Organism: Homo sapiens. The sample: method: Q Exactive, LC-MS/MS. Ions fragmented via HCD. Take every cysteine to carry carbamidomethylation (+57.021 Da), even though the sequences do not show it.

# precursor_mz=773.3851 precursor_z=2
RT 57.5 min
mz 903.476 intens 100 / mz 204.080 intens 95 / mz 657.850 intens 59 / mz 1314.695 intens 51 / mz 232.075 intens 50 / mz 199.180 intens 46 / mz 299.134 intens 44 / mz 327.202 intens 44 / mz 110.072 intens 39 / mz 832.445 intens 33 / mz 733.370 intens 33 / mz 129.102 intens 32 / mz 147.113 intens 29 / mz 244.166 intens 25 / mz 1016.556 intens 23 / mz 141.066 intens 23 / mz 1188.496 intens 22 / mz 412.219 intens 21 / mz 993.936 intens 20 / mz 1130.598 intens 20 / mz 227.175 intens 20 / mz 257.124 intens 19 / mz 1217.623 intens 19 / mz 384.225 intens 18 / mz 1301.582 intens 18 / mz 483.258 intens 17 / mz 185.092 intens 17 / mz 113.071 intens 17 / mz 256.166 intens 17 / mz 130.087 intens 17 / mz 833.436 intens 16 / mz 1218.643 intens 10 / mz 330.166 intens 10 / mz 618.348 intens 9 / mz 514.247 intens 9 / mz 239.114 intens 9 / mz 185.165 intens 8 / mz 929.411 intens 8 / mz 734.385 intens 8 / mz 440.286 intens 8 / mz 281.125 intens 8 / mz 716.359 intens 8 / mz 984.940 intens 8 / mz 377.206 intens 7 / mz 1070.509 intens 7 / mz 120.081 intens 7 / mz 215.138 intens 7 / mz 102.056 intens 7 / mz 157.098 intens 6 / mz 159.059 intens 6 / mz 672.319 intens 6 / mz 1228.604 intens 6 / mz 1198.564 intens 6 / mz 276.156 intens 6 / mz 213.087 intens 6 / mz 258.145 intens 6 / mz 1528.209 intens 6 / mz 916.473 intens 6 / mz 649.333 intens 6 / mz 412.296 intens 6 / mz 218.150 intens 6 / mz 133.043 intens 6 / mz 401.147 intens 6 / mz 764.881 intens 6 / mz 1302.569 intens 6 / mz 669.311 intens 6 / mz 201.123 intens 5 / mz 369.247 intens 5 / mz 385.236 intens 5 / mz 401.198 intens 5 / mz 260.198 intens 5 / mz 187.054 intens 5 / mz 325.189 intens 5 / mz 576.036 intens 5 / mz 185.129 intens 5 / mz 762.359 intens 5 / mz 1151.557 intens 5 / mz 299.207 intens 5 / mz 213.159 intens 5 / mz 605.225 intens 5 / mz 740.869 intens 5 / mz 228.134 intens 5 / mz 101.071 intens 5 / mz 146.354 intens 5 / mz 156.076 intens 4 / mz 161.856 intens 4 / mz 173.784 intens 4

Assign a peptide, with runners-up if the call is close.
CAPSNIAVDQLTEK
Est. probability: 0.99
Alternatives: none close

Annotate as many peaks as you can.
101.071 imm(Q)
102.056 imm(E)
129.102 y1-18
130.087 y1-17
133.043 a1
147.113 y1
157.098 internal PS-28
185.092 internal PS
185.129 internal IA
204.080 a2
215.138 internal LT
228.134 internal NI
232.075 b2
258.145 y2-18
276.156 y2
281.125 internal PSN-18
299.134 internal PSN
377.206 y3
412.219 internal PSNI
483.258 internal PSNIA
618.348 y5
649.333 y12-17^2+
657.850 y12^2+
716.359 y6-17
733.370 y6
764.881 precursor-17^2+
832.445 y7
903.476 y8
1016.556 y9
1130.598 y10
1151.557 b11-18
1217.623 y11
1314.695 y12

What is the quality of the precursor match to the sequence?
Calculation gives m/z 773.3825, hence an error of +3.4 ppm.

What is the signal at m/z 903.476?
m/z 903.476 is assigned as y8, that is, the last 8 residues (AVDQLTEK), charge 1+.

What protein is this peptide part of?
Regulator of nonsense transcripts 1 (UPF1, Q92900), residues 531 to 544.

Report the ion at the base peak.
The peak at m/z 903.476 belongs to y8, i.e. the last 8 residues (AVDQLTEK), charge 1+.